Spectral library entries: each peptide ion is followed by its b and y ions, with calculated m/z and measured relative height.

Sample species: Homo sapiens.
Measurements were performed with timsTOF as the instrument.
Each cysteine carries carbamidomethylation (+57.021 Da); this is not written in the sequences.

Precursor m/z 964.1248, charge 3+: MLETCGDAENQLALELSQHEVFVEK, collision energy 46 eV
374.174	60	b3
444.235	76	y7++
475.222	95	b4
729.385	78	y12++
887.462	44	y7
942.497	100	y16++
1102.553	53	y9
1128.561	50	y20++
1215.637	72	y10
1259.100	71	y22++
1344.679	57	y11
1457.763	54	y12

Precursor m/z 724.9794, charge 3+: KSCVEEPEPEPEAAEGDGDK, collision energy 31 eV
475.233	18	b4
480.211	53	b8++
491.210	43	y5
494.715	44	y10++
559.236	35	y11++
593.258	51	b10++
604.276	26	b5
607.762	100	y12++
620.252	30	y6
691.289	36	y7
733.319	41	b6
741.824	45	b13++
762.326	30	y8
830.371	9	b7
891.369	21	y9
959.414	41	b8
988.422	35	y10
1185.509	17	b10
1214.517	21	y12

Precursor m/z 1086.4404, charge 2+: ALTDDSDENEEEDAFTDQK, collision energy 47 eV
638.314	35	y5
709.352	88	y6
1082.464	32	y9
1090.417	94	b10
1463.529	100	b13
1534.566	53	b14

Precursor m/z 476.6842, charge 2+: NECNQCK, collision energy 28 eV
307.143	40	y2
404.123	40	b3
435.202	48	y3
549.245	100	y4
709.276	50	y5
806.256	36	b6
838.318	54	y6

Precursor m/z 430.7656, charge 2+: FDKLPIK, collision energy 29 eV
357.250	35	y3
391.198	43	b3
470.334	33	y4
504.282	35	b4
601.334	37	b5
713.456	100	y6